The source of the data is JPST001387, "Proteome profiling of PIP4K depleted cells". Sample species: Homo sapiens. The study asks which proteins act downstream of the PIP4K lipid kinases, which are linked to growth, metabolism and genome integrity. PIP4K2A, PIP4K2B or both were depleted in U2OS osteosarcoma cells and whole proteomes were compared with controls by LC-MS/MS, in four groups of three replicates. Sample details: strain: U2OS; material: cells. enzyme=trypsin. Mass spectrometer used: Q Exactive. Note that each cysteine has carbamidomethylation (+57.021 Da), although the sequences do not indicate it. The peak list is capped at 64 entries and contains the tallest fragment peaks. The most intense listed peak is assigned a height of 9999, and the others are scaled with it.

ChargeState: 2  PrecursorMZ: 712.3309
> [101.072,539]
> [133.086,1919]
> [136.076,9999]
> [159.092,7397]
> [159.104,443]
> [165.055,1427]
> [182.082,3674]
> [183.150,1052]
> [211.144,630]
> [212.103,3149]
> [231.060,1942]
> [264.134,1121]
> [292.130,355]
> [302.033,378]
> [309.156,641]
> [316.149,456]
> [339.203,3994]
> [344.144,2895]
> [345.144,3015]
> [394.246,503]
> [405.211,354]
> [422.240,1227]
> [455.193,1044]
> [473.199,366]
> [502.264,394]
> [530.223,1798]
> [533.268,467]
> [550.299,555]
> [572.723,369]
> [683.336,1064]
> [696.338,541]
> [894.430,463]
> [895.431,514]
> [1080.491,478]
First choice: DDIWPNPLQYY
Estimated probability: 80%
Lower-ranked matches: DDLWPNPLQYY, probability 20%
Leucine and isoleucine cannot be told apart here.
What each peak is under the best match:
imm. Q 101.072
imm. Y 136.076
imm. W 159.092
y1 182.082
int. PL-CO 183.150
int. PL 211.144
int. PN 212.103
b2 231.060
int. QY-CO 264.134
int. QY 292.130
int. PNP 309.156
a3 316.149
int. PLQ 339.203
b3 344.144
y2 345.144
int. LQY 405.211
int. PNPL 422.240
y3-H2O 455.193
y3 473.199
int. PLQY 502.264
b4 530.223
int. PNPLQ 550.299
y5 683.336
y7 894.430
y7 isotope 895.431